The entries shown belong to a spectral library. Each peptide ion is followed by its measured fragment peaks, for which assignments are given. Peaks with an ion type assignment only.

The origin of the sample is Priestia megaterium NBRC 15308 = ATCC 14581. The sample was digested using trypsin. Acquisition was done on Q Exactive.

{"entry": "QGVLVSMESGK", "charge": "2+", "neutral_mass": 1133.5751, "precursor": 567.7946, "m_z": [84.04, 84.08, 86.10, 101.07, 129.10, 130.09, 147.11, 158.09, 168.08, 169.06, 186.09, 186.12, 204.13, 219.08, 267.14, 268.13, 285.16, 291.17, 380.23, 381.21, 402.20, 420.21, 479.30, 638.28, 737.35, 850.43], "int": [17, 24, 100, 11, 25, 11, 12, 5, 38, 8, 14, 5, 11, 5, 15, 32, 20, 29, 10, 5, 7, 6, 6, 34, 12, 6], "label": ["immonium E-H2O", "immonium K-NH3", "immonium L/I", "a_1+", "y_1-H2O+", "y_1-NH3+", "y_1+", "a_2+", "b_2-H2O+", "b_2-NH3+", "b_2+", "y_2-H2O+", "y_2+", "SM internal", "b_3-H2O+", "b_3-NH3+", "b_3+", "y_3+", "b_4-H2O+", "b_4-NH3+", "y_4-H2O+", "y_4+", "b_5-H2O+", "y_6+", "y_7+", "y_8+"]}
P(correct): 0.99

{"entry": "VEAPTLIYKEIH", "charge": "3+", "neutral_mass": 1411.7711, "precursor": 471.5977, "m_z": [102.06, 110.07, 136.08, 141.10, 156.08, 169.10, 171.11, 181.10, 187.14, 199.11, 201.12, 215.14, 229.12, 269.16, 292.17, 294.18, 312.19, 371.23, 380.19, 398.20, 421.21, 526.30, 534.29, 689.36, 802.44], "int": [26, 44, 25, 17, 86, 9, 12, 30, 10, 14, 100, 11, 54, 22, 8, 17, 11, 8, 7, 10, 8, 11, 21, 15, 8], "label": ["immonium E", "immonium H", "immonium Y", "AP-CO internal", "y_1+", "AP internal", "PT-CO internal", "PT-H2O internal", "TL-CO internal", "PT internal", "a_2+", "TL internal", "b_2+", "y_2+", "YK internal", "PTL-H2O internal", "PTL internal", "KEI internal", "y_3-H2O+", "y_3+", "YKE internal", "y_4+", "IYKE internal", "y_5+", "y_6+"]}
P(correct): 0.99

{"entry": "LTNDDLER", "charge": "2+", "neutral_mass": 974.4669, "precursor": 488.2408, "m_z": [74.06, 84.04, 86.10, 87.06, 158.09, 175.12, 187.14, 197.13, 215.14, 304.16, 417.25, 532.27, 761.34], "int": [7, 5, 100, 5, 3, 26, 24, 2, 10, 2, 7, 3, 2], "label": ["immonium T", "immonium E-H2O", "immonium L/I", "immonium N", "y_1-NH3+", "y_1+", "a_2+", "b_2-H2O+", "b_2+", "y_2+", "y_3+", "y_4+", "y_6+"]}
P(correct): 0.99